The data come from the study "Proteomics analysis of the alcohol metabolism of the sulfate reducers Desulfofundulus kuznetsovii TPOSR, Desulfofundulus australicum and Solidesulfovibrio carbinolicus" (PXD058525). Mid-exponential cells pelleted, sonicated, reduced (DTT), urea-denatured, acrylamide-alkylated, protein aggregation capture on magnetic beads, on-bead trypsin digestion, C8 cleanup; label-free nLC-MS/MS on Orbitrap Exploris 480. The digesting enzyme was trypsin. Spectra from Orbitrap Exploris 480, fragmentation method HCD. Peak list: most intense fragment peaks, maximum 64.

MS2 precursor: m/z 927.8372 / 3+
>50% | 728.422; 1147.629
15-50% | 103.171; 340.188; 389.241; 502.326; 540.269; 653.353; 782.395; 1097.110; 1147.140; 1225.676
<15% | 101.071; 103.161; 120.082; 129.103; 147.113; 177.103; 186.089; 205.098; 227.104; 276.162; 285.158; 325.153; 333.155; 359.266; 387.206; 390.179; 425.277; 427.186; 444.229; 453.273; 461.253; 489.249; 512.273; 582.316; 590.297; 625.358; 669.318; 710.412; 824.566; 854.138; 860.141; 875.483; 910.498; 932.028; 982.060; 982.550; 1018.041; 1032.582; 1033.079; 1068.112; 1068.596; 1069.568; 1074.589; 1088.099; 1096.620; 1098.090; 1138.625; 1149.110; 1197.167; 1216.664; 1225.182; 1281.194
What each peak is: 101.07 is Imm-Q; 120.08 is Imm-F; 129.10 is y1-18; 147.11 is y1; 177.10 is a2; 205.10 is b2; 333.16 is b3; 359.27 is y3; 390.18 is b4; 461.25 is a5; 489.25 is b5; 590.30 is b6; 824.57 is y8; 982.06 is y18(2+); 1032.58 is y19(2+); 1068.11 is y20(2+); 1088.10 is y21-17(2+); 1096.62 is y21(2+); 1138.63 is y22-17(2+); 1147.14 is y22(2+); 1216.66 is y24-17(2+); 1225.18 is y24(2+)
Best match: GFQGVTGATTINETHDAEKPVGLVVIK [good]
Modified residues: none
Formula: C123H201N33O40
Precursor mass error: +6.8 ppm
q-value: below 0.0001
From protein: Branched-chain amino acid ABC transporter substrate-binding protein (C3Y92_17500, A0A4P6HNV8)
Residues the ladder does not order: G1-F2, T10-K19, P20-V24, V25-I26